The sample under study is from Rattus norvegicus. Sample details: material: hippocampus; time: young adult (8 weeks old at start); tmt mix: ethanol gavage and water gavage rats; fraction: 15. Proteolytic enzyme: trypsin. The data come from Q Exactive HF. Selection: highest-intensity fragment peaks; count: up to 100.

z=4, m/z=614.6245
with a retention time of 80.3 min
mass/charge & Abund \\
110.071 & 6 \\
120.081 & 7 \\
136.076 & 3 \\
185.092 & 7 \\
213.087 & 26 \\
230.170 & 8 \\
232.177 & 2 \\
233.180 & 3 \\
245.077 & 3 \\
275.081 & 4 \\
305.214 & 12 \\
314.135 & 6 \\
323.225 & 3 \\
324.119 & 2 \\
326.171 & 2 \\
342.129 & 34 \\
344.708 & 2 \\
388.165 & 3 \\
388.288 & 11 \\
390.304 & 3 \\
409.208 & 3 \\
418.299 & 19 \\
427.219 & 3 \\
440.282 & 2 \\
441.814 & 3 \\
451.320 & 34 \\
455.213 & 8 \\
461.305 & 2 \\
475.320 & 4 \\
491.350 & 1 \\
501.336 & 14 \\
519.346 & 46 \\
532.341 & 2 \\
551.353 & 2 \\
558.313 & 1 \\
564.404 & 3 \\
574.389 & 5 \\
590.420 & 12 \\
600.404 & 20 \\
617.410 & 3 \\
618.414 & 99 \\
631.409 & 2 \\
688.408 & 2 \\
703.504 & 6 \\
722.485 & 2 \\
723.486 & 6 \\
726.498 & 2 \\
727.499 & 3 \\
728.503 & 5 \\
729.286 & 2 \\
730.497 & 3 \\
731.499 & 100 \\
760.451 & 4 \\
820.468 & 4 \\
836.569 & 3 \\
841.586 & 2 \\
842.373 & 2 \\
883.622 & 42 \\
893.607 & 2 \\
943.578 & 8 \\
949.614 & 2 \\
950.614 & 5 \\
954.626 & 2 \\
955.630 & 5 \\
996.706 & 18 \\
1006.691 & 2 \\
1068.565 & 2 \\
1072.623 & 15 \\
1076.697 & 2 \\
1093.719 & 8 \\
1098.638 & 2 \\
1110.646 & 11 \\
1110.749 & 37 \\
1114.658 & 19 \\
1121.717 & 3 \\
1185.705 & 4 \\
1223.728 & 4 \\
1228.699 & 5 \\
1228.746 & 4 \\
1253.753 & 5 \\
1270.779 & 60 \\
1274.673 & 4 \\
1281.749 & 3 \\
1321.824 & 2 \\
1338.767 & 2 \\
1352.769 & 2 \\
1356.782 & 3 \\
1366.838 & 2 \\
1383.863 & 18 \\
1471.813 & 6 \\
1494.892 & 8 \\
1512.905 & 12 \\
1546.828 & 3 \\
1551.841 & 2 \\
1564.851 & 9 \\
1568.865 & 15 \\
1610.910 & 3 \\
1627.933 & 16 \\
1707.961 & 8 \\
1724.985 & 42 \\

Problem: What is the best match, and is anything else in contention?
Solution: {"(+304.21)-LTVLPDELC(+57.02)NLK(+304.21)K(+304.21)": 0.99}

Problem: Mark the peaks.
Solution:
185.092,PD-CO internal
213.087,PD internal
245.077,DE internal
275.081,C(+57.02)N internal
305.214,tag ion
324.119,PDE-H2O internal
326.171,LPD internal
342.129,PDE internal
388.165,LC(+57.02)N internal
390.304,a1+
418.299,b1+
451.320,y1+
455.213,LPDE internal
491.350,a2+
501.336,b2-H2O+
519.346,b2+
590.420,a3+
600.404,b3-H2O+
618.414,b3+
703.504,a4+
729.286,PDELC(+57.02)N internal
731.499,b4+
820.468,C(+57.02)NLK(+304.21) internal
883.622,y2+
943.578,b6+
996.706,y3+
1072.623,b7+
1093.719,y4-NH3+
1110.749,y4+
1185.705,b8+
1253.753,y5-NH3+
1270.779,y5+
1366.838,y6-NH3+
1383.863,y6+
1494.892,y7-H2O+
1512.905,y7+
1610.910,y8-NH3+
1627.933,y8+
1707.961,y9-NH3+
1724.985,y9+

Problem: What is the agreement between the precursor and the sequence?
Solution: The expected m/z is 614.6248, making the error -0.5 ppm.

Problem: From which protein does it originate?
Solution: Leucine-rich repeat-containing protein 57 (Lrrc57, Q5FVI3), residues 74 to 86.

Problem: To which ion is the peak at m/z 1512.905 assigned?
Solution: The annotation at m/z 1512.905 is y7+, which stands for the last 7 residues (ELCNLKK), charge 1+.